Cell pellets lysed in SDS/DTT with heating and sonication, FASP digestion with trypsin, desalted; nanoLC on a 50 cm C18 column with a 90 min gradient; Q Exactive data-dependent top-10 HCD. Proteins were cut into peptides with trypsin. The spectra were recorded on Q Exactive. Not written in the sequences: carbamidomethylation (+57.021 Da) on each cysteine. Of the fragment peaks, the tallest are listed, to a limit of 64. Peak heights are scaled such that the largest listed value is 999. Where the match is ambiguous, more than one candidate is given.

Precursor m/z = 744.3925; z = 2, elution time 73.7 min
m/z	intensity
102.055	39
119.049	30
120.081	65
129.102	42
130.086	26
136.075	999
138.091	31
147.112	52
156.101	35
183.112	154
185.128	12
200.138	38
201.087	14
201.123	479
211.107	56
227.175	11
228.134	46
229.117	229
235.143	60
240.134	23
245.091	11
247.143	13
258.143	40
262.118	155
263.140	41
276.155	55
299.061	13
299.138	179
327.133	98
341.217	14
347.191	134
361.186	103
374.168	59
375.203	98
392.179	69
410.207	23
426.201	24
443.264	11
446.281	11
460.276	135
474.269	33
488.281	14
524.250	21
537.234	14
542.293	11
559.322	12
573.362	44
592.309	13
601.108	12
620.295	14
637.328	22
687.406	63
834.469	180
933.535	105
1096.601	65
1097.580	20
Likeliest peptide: EVYYVFNILAEK (0.80); or EVYYVFNLLAEK (0.15)
These differ only by I and L, which have the same mass.
Precursor neutral mass: 1486.770 Da
What each peak is, assuming the first: y1 = 147.112, y2 = 276.155, y3 = 347.191, y4 = 460.276, y5 = 573.362, y6 = 687.406, y7 = 834.469, y8 = 933.535, y9 = 1096.601, b2 = 229.117, b3 = 392.179, y1-H2O = 129.102, y1-NH3 = 130.086, y2-H2O = 258.143, b2-H2O = 211.107, b3-H2O = 374.168, b4-H2O = 537.234, a1 = 102.055, a2 = 201.123, internal LA = 185.128, internal NI-CO = 200.138, internal AE = 201.087, internal IL = 227.175, internal NI = 228.134, internal VY-CO = 235.143, internal VF = 247.143, internal FN = 262.118, internal VY = 263.140, internal YY-CO = 299.138, internal YY = 327.133, internal NIL = 341.217, internal VFN = 361.186, internal FNI = 375.203, internal YVF = 410.207, internal VYY = 426.201, internal VFNI = 474.269, internal YVFN = 524.250, imm. F = 120.081, imm. Y = 136.075